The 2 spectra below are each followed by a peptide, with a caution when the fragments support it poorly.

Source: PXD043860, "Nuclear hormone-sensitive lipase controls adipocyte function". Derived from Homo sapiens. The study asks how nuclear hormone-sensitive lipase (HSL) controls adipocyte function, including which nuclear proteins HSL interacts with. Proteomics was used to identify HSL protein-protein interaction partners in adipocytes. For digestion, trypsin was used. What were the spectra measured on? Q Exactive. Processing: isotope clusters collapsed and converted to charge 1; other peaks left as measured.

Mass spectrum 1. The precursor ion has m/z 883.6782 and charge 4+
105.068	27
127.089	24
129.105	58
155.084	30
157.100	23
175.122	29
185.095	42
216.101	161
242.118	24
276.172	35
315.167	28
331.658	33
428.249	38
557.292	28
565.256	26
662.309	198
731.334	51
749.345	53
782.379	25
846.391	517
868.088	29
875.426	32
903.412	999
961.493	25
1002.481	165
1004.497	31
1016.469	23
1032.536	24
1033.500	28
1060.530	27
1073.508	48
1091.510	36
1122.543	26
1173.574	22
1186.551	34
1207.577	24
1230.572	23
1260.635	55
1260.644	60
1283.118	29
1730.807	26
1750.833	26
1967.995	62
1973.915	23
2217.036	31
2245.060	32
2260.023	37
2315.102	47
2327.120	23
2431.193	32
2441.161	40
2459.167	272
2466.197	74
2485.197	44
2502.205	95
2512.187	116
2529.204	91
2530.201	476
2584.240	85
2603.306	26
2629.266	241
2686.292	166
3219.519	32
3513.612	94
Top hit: SQVIEKFEALDIEKAEHM[Oxidation]ETNAVGPSPSSDTR, secure, 99%
Identified fragments:
y(5)+	565.256
y(6)+	662.309
y(6)++	331.658
y(7)+	749.345
y(8)+	846.391
y(9)+	903.412
y(10)+	1002.481
y(11)+	1073.508
b(3)+	315.167
b(4)+	428.249
b(5)+	557.292
b(8)+	961.493
b(9)+	1032.536
b(11)+	1260.644
b(17)+	1967.995
b(19)++	1122.543
b(20)+++	782.379
b(21)+	2459.167
b(22)+	2530.201
b(23)+	2629.266
b(24)+	2686.292
y(7)-H2O+	731.334
b(20)-H2O+	2327.120
b(21)-H2O+	2441.161
b(22)-CH4SO+	2466.197
b(22)-H2O+	2512.187
a(22)+	2502.205
internal-KF	276.172

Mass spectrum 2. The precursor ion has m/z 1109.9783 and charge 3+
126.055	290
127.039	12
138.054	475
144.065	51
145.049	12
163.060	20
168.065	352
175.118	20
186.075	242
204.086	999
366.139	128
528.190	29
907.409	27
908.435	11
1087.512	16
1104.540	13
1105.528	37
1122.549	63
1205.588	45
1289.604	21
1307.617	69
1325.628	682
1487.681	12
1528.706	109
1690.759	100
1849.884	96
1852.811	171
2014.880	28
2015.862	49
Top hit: no confident match